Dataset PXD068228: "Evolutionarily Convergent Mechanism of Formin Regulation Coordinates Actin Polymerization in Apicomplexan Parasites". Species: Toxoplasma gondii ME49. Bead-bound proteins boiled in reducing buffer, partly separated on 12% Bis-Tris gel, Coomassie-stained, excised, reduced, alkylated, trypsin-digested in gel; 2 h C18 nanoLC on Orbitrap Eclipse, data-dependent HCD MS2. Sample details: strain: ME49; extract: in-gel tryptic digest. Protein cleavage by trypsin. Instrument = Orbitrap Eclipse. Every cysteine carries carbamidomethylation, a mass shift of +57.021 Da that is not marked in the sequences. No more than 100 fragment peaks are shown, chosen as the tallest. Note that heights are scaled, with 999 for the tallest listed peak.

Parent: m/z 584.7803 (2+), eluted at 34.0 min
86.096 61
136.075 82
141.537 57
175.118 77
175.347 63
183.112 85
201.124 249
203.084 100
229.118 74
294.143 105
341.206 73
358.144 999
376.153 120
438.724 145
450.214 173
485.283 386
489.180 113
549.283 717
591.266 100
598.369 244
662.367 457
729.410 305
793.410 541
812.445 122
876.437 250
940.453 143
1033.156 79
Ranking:
  EVM(ox)MIVM(ox)QR (prob. 99%)
Modified residues: oxidation on M3 and oxidation on M7
Formula: C47H85N13O15S3
Matched intensity: 79%
Source protein: Ribosomal protein RPS4 (RPS4, A0A125YYJ1)
Residues: 109-117
Observed mass: 1167.546 Da
Residues the ladder does not order: E1-V2, M7-Q8
Peak identities:
b3-H2O	358.144
y4	549.283
y6	793.410
y5	662.367
y4-CH4SO	485.283
y6-CH4SO	729.410
a2	201.124
y5-CH4SO	598.369
y3	450.214
y7	940.453
b3	376.153
b4-H2O	489.180
y1	175.118
b2	229.118
immonium L/I	86.096